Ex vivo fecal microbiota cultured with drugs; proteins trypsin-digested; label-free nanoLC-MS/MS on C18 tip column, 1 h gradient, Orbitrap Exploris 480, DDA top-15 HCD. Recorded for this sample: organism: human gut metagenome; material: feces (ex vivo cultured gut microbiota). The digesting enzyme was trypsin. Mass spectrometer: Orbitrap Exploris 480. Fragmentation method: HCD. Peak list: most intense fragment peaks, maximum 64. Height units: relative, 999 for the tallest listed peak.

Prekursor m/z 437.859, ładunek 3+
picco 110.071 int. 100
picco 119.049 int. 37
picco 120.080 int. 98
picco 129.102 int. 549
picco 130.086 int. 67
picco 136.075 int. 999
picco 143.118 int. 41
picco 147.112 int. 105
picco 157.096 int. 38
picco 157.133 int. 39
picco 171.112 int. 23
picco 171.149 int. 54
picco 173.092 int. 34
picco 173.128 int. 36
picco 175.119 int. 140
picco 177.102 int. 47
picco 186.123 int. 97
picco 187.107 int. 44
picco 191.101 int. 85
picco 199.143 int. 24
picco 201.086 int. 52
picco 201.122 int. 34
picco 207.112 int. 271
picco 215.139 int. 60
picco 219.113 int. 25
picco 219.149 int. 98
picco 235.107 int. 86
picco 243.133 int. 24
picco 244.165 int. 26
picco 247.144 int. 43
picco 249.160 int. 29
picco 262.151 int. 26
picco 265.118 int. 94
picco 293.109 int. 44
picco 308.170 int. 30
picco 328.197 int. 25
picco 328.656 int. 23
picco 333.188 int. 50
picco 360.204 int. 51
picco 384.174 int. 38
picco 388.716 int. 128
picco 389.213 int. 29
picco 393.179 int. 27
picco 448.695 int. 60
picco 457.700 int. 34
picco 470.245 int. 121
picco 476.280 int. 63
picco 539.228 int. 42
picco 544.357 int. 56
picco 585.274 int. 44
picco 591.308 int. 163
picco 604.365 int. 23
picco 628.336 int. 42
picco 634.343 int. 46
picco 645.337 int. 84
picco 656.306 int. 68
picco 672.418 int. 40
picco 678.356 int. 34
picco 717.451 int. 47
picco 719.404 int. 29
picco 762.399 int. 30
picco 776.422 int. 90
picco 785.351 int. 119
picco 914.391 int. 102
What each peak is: 175.119 y1 | 262.151 y2 | 333.188 y3 | 470.245 y4 | 585.274 y5 | 656.306 y6 | 328.656 y6(2+) | 785.351 y7 | 393.179 y7(2+) | 914.391 y8 | 457.700 y8(2+) | 539.228 y9(2+) | 235.107 b2 | 384.174 y7-H2O(2+) | 448.695 y8-H2O(2+) | 207.112 a2 | 173.092 internal EA-CO | 201.086 internal EA | 110.071 imm. H | 136.075 imm. Y
First choice: YAYEEADHASR
Certainty: confident, 99%
Calculated monoisotopic mass: 1310.5527 Da; Backbone bonds with an ion: 9 of 10; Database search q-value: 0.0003; Order not fixed by the main ion series: Y1-A2